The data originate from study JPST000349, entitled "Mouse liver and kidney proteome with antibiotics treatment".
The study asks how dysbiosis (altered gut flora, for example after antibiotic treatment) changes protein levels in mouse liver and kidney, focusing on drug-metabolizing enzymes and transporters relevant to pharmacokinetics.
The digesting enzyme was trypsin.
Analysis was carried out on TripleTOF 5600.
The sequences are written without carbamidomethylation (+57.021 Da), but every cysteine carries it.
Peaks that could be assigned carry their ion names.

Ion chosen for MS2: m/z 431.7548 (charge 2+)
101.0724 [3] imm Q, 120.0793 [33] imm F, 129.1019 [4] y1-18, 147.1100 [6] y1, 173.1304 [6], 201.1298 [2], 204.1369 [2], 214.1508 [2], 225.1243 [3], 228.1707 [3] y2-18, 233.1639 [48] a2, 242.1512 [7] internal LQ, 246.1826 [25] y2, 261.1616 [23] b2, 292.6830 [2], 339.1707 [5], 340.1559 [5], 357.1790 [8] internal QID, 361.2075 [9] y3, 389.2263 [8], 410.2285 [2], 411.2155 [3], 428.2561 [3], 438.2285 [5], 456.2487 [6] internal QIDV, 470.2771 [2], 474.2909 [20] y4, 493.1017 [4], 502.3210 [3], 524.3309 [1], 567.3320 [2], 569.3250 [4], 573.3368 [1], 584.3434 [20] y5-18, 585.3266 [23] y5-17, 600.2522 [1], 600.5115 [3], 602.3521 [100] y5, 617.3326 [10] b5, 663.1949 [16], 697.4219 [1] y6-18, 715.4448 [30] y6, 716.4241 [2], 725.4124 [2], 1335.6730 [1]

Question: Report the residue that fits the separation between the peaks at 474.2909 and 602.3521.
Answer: The distance between the peaks is 128.0612, which fits the residue mass of glutamine (Q), 128.0586.

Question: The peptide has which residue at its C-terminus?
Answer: Lysine, written K.

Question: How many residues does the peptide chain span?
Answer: Its length is 7 residues.

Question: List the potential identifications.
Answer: FLQIDVK
How sure: almost certain

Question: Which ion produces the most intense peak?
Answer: m/z: 602.3521 | Ion: y5 | Description: the last 5 residues (QIDVK), charge 1+

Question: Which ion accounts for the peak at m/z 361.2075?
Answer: The signal at m/z 361.2075 corresponds to y3, namely the last 3 residues (DVK), charge 1+.